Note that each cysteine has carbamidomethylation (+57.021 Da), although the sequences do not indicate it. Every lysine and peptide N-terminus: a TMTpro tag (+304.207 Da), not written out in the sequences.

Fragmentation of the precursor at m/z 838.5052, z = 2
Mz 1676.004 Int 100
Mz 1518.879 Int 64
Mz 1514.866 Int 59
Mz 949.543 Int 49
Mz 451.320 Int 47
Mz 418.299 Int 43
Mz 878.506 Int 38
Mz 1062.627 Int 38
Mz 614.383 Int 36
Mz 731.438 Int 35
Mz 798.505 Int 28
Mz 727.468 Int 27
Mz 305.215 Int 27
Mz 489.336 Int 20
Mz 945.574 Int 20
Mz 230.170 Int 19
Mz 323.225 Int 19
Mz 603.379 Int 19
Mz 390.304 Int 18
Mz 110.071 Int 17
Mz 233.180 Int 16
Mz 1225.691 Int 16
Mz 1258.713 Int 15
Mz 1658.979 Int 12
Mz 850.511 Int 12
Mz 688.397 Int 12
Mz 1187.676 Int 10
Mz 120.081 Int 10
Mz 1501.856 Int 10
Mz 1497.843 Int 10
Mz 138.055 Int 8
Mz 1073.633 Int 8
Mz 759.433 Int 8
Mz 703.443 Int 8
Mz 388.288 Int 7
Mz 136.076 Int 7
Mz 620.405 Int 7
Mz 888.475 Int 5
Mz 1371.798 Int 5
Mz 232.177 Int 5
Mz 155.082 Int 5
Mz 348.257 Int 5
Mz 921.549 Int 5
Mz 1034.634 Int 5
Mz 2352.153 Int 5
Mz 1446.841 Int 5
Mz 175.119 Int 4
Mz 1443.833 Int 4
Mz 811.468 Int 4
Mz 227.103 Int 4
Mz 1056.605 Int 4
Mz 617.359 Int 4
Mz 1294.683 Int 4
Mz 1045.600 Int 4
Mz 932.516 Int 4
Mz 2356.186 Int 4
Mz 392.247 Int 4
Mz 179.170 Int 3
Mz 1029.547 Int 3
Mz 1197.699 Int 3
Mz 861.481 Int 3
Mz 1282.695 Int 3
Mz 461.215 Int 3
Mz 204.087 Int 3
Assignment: LANQFALYK
Match confidence: 99%
Mods: only the fixed ones
Precursor error: +0.3 ppm
Share of listed intensity explained: 66%
Backbone bonds with an ion: 8 of 8
Species: Rattus norvegicus
Order taken from the database: none
Annotation: 451.320 (y1) | 614.383 (y2) | 727.468 (y3) | 798.505 (y4) | 945.574 (y5) | 1073.633 (y6) | 1187.676 (y7) | 1258.713 (y8) | 418.299 (b1) | 489.336 (b2) | 603.379 (b3) | 731.438 (b4) | 878.506 (b5) | 949.543 (b6) | 1062.627 (b7) | 1225.691 (b8) | 1056.605 (y6-17) | 861.481 (b5-17) | 932.516 (b6-17) | 1045.600 (b7-17) | 390.304 (a1) | 703.443 (a4) | 850.511 (a5) | 921.549 (a6) | 1034.634 (a7) | 1197.699 (a8) | 1676.004 (precursor) | 461.215 (internal-ANQF) | 120.081 (immonium F) | 136.076 (immonium Y) | 305.215 (intact tag)

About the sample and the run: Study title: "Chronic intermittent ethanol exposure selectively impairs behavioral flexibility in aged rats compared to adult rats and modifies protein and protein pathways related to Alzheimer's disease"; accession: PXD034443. Sampled organism(s): Rattus norvegicus. The sample: material: hippocampus; time: aged (70 weeks old at start); tmt mix: ethanol gavage and water gavage rats; fraction: 20. Digestion protease: trypsin. The instrument in this experiment was Q Exactive HF.